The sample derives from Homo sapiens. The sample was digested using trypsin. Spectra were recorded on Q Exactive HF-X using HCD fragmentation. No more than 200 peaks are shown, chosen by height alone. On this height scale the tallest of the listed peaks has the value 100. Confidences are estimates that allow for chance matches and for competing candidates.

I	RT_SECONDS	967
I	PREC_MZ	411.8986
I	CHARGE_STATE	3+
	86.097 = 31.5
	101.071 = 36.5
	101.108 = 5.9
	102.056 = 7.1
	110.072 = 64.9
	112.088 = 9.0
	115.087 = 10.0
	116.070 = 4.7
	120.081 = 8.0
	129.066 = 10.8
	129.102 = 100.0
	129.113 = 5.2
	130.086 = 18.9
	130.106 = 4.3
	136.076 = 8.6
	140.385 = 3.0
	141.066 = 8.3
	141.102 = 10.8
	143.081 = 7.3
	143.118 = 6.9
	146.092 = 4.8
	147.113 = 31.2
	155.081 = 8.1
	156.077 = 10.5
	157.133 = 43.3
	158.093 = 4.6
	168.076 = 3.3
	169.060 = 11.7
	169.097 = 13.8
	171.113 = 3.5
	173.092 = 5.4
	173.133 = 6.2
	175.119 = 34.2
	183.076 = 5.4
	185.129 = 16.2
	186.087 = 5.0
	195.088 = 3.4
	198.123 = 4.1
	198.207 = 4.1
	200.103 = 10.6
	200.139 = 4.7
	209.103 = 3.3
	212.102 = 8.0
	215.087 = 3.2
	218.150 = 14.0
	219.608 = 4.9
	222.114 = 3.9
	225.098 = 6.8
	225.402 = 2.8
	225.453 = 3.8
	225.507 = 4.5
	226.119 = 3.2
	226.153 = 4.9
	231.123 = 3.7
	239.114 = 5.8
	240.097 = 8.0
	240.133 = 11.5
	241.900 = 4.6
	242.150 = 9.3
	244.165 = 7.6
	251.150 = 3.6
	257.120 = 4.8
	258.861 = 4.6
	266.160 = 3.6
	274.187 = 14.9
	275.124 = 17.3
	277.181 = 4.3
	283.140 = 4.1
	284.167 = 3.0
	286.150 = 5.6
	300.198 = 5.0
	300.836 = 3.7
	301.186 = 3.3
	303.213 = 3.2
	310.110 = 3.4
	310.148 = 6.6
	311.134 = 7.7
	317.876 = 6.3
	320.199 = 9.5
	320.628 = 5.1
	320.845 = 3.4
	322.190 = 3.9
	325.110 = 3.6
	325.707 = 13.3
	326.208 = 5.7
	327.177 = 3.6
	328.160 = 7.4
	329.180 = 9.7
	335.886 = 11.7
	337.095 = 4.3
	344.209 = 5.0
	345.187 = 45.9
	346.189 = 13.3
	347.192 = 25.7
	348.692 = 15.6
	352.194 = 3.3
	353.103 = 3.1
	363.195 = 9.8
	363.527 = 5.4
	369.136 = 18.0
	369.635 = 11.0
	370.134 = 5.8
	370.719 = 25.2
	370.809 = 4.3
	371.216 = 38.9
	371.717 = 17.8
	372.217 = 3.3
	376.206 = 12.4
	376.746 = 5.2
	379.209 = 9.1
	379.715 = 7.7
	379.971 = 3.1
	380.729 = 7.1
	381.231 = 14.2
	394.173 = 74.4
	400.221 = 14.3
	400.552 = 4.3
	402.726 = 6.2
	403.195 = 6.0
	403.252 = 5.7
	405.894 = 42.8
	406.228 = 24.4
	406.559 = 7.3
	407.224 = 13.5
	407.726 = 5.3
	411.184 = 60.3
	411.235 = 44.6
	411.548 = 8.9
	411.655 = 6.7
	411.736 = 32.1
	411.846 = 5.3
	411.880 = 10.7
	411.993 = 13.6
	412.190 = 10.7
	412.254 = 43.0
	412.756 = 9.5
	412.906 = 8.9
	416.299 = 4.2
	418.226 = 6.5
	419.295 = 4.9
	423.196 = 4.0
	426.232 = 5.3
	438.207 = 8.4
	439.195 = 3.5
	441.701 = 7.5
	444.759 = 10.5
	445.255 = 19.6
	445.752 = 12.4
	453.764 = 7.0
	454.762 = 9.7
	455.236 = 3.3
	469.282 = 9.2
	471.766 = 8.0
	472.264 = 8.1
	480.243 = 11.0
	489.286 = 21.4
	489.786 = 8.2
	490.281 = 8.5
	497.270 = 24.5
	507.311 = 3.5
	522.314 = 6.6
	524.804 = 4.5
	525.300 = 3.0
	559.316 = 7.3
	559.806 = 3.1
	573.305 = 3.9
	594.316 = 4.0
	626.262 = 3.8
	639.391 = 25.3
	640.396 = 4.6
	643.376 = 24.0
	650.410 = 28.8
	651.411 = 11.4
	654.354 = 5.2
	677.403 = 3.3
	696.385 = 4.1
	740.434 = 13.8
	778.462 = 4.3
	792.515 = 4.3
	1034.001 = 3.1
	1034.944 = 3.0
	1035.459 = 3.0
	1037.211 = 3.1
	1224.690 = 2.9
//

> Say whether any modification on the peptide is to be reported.
No, none to report.

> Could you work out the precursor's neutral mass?
Taking the proton mass 1.00728 off the m/z and then multiplying by 3 gives 1232.674 Da.

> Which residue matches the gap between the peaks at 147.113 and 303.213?
The two peaks differ by 156.100; this matches arginine (R), residue mass 156.101.

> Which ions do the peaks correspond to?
[(86.097, "immonium L/I"), (101.071, "a1"), (101.108, "immonium K"), (110.072, "immonium H"), (112.088, "immonium R-NH3"), (129.102, "y1-H2O"), (129.113, "immonium R"), (130.086, "y1-NH3"), (130.106, "y1-H2O isotope"), (147.113, "y1"), (158.093, "a2"), (168.076, "b2-H2O"), (169.060, "b2-NH3"), (186.087, "b2"), (200.103, "int(GAA)"), (200.139, "y3-NH3 2+"), (239.114, "b3-H2O"), (240.097, "b3-NH3"), (257.120, "b3"), (277.181, "y4 2+"), (303.213, "y2"), (310.148, "b4-H2O"), (311.134, "b4-NH3"), (325.707, "y5 2+"), (326.208, "y5 2+ isotope"), (328.160, "b4"), (405.894, "p-H2O 3+"), (406.228, "p-H2O 3+ isotope"), (406.559, "p-H2O 3+ 2nd isotope"), (416.299, "y3"), (438.207, "b5-H2O"), (439.195, "b5-NH3"), (445.255, "y7-NH3 2+"), (445.752, "y7-NH3 2+ isotope"), (453.764, "y7 2+"), (489.286, "y8 2+"), (489.786, "y8 2+ isotope"), (524.804, "y9 2+"), (650.410, "y5"), (651.411, "y5 isotope"), (778.462, "y6")]

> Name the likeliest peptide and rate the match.
QGAAQQPHLRK - confident, 99%

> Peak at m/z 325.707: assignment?
What appears at m/z 325.707 is y5 2+, namely the last 5 residues (PHLRK), charge 2+.